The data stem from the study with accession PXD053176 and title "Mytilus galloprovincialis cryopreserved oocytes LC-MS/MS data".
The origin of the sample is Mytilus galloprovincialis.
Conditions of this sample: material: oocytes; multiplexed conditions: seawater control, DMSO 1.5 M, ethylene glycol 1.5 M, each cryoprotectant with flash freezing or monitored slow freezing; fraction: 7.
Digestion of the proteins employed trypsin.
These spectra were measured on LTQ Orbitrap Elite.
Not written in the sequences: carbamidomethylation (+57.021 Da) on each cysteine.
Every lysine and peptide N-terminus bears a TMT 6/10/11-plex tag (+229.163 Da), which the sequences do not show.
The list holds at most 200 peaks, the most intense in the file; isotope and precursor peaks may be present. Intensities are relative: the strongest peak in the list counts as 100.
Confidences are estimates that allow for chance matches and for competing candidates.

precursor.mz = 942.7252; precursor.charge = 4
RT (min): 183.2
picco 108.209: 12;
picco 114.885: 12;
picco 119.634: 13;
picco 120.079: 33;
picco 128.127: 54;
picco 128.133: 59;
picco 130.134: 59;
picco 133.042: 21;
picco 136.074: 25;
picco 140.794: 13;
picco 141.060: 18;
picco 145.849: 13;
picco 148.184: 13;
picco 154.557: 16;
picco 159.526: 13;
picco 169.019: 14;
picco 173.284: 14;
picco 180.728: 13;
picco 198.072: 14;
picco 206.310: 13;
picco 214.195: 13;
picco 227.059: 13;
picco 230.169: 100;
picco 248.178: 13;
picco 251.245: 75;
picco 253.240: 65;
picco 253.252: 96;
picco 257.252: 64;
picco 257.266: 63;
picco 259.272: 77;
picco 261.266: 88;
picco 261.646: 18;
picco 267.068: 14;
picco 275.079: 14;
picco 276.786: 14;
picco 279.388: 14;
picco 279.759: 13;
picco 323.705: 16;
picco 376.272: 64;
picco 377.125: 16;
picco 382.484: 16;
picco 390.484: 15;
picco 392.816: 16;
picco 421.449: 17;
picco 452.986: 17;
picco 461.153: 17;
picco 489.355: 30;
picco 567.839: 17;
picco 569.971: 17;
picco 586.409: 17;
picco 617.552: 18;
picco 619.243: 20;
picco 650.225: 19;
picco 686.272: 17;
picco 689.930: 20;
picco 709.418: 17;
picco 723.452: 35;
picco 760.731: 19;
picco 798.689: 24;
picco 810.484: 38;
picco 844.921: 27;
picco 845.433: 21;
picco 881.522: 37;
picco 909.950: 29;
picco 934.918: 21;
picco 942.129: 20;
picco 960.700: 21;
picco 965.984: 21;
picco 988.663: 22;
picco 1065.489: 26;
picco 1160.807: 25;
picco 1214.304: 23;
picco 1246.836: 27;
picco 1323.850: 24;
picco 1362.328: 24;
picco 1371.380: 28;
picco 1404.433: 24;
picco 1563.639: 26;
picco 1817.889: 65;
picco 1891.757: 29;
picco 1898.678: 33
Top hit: KHNYEIDDSQELIAYGMCNFASSFLK - very likely
Molecular formula: C160[13C]12H262N37[15N]3O50S2
Theoretical neutral mass: 3766.8944 Da
Precursor mass error: -6.0 ppm
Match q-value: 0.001
Order not fixed by the main ion series: K1-Q10, I13-F20, S23-F24
Fragment assignments: y1 (376.27) | y2 (489.36) | y4 (723.45) | y5 (810.48) | y6 (881.52) | b10²⁺ (844.92) | b11 (1817.89) | b12²⁺ (965.98) | imm(F) (120.08) | imm(C(cam)) (133.04) | imm(Y) (136.07) | tag ion (230.17) | tag reporter (128.13) | tag reporter (128.13) | tag reporter (130.13)